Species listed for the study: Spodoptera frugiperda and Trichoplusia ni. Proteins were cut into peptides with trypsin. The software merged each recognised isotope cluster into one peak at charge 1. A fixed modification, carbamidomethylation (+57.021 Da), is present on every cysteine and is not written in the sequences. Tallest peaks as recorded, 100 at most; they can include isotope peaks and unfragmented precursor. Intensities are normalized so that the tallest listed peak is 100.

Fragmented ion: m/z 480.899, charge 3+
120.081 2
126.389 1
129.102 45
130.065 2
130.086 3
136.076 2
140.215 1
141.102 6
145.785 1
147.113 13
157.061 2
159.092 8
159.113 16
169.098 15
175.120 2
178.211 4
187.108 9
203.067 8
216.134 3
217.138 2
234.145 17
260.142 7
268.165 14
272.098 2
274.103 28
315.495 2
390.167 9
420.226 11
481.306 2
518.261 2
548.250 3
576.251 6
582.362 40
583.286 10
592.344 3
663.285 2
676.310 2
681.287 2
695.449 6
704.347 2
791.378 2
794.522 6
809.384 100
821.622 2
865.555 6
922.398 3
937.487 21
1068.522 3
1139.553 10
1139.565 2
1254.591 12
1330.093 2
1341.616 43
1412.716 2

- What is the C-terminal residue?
  Lysine, written K.

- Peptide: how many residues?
  Length: 12 residues.

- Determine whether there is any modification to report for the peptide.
  No reportable modification.

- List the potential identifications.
  VSDAMKPEYWSK (prob. 99%)

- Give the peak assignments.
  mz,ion
147.113,y1
234.145,y2
420.226,y3
583.286,y4
809.384,y6
937.487,y7
1068.522,y8
1139.553,y9
1254.591,y10
1341.616,y11
187.108,b2
129.102,y1-18
130.086,y1-17
216.134,y2-18
791.378,y6-18
169.098,b2-18
159.113,a2
203.067,internal SD
260.142,internal MK
274.103,internal SDA
390.167,internal PEY
518.261,internal KPEY
136.076,Imm-Y
159.092,Imm-W

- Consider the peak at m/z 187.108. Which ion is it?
  That's b2 at m/z 187.108, in other words the first 2 residues (VS), charge 1+.

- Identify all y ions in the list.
  y1, y2, y3, y4, y6, y7, y8, y9, y10 and y11.

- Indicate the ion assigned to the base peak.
  For m/z 809.384, the assignment is y6: the last 6 residues (PEYWSK), charge 1+.

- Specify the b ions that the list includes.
  b2.